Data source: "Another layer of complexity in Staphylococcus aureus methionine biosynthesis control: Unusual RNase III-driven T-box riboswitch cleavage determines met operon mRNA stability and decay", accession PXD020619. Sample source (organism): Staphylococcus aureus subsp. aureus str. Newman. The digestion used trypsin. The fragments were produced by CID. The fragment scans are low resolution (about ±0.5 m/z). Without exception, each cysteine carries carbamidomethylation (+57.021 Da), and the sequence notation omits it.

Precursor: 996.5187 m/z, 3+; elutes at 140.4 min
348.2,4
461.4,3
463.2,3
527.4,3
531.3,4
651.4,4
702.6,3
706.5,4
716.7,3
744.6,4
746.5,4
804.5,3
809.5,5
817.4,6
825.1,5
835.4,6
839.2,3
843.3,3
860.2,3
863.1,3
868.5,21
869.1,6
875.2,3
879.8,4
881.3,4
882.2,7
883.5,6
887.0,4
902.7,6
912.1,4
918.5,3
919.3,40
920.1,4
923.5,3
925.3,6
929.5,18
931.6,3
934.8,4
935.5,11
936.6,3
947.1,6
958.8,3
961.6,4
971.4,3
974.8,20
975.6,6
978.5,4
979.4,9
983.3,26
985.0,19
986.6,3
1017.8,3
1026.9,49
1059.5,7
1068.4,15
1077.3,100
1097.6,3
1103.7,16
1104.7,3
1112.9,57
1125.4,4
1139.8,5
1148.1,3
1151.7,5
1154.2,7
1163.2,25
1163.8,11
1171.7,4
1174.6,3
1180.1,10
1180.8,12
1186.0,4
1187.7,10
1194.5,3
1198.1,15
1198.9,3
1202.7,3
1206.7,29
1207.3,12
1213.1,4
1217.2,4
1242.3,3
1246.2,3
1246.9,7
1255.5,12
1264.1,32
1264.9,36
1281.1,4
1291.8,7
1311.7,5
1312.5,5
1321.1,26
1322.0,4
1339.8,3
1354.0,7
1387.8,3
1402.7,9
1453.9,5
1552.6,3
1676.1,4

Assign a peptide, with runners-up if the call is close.
LAYLDSTATSQTPVQVLNVLEDYYKR
ID confidence: very high
Other possibilities: -

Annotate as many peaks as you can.
348.2 -> b3; 461.4 -> b4; 817.4 -> b8-H2O; 835.4 -> b8; 868.5 -> y14 2+; 918.5 -> b9-H2O; 919.3 -> y15 2+; 935.5 -> y24 3+; 983.3 -> y16 2+; 986.6 -> y7; 1026.9 -> y17 2+; 1068.4 -> y18-H2O 2+ or y8-NH3; 1077.3 -> y18 2+; 1103.7 -> y19-H2O 2+; 1112.9 -> y19 2+; 1151.7 -> b11; 1163.2 -> y20 2+; 1180.1 -> b22 2+; 1198.1 -> y21-NH3 2+ or y21-H2O 2+; 1206.7 -> y21 2+; 1255.5 -> y22-H2O 2+ or y22-NH3 2+; 1264.1 -> y22 2+; 1321.1 -> y23 2+

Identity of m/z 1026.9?
The ion observed at m/z 1026.9 is y17 2+. It represents the last 17 residues (SQTPVQVLNVLEDYYKR), charge 2+.

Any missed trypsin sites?
1: after K25.

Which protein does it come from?
Probable cysteine desulfurase (sufS, A0A0H3K6Y0), residues 30 to 55.